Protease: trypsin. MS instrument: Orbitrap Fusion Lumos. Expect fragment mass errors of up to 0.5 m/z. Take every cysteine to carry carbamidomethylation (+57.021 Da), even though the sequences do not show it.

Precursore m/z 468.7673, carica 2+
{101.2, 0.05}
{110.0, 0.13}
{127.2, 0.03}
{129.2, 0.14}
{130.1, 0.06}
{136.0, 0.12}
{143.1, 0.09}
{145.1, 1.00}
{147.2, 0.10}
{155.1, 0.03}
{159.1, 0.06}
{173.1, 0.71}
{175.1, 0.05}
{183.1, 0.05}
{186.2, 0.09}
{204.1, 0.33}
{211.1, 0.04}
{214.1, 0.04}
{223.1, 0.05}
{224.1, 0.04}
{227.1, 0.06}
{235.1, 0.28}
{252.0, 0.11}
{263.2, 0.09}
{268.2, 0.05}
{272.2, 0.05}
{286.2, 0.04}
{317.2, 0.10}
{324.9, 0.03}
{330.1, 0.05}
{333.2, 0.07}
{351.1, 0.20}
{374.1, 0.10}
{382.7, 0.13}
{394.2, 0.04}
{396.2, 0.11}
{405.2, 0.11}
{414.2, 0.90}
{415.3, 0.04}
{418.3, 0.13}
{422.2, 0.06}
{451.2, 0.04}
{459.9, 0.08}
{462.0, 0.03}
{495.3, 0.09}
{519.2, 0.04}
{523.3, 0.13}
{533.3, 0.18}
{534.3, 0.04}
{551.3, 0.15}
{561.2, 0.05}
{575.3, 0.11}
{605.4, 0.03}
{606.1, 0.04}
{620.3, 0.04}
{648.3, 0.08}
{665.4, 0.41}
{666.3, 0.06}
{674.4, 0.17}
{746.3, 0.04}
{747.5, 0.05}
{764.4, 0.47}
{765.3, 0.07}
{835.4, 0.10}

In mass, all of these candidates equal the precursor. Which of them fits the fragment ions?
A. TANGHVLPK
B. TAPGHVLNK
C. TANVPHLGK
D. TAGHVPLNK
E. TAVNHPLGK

Candidate E, TAVNHPLGK. b and y ions that find a matching peak: 7 for A, 8 for B, 11 for C, 8 for D and 16 for E.

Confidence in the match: very strong, 99%
Assignments: 110.0 -> imm. H, 145.1 -> a2, 147.2 -> y1, 155.1 -> b2-H2O, 173.1 -> b2, 186.2 -> y2-H2O, 204.1 -> y2, 272.2 -> b3, 317.2 -> y3, 333.2 -> y6++, 382.7 -> y7++, 396.2 -> y4-H2O or b8++, 414.2 -> y4, 415.3 -> y4 iso1, 418.3 -> y8++, 459.9 -> parent-H2O++, 495.3 -> a5, 523.3 -> b5, 533.3 -> y5-H2O, 551.3 -> y5, 620.3 -> b6, 648.3 -> y6-NH3, 665.4 -> y6, 666.3 -> y6 iso1, 764.4 -> y7, 765.3 -> y7 iso1, 835.4 -> y8